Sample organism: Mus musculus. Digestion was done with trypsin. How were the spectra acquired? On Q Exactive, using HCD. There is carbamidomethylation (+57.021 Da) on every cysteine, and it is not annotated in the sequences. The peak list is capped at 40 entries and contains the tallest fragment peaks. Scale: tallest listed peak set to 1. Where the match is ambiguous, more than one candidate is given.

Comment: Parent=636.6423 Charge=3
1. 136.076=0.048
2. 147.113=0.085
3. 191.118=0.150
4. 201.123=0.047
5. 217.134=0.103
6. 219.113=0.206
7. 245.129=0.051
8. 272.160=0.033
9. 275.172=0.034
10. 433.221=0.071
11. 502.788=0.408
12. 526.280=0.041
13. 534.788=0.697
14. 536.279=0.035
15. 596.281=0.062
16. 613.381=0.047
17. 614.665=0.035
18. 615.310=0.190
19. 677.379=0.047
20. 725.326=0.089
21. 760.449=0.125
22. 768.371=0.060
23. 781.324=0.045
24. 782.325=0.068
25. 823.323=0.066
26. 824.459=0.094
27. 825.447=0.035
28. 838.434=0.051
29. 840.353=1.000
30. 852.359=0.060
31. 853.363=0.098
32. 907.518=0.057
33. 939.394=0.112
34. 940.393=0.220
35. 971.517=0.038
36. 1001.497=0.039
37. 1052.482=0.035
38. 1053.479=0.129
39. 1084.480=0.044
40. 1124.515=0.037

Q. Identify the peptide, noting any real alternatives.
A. RFEYEDPFFNRM[+15.9949]LK
Confidence: 99%

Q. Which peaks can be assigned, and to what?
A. b6 (840.353), y8(2+) (534.788), y8-CH4SO(2+) (502.788), prec-CH4SO(3+) (615.310), y6-CH4SO (760.449), int. PF-CO (217.134), b5 (725.326), y1 (147.113), b3 (433.221), b6-NH3 (823.323), b4 (596.281), y7-CH4SO (907.518), int. PF (245.129), imm Y (136.076), y5-CH4SO (613.381), y5 (677.379), b8 (1084.480), y8-NH3(2+) (526.280), y7 (971.517)
Probably mixed in: FALSAMDMEQK [z=2] - b2 (219.113), y2 (275.172), y6 (781.324), y7 (852.359), y8 (939.394), y9 (1052.482)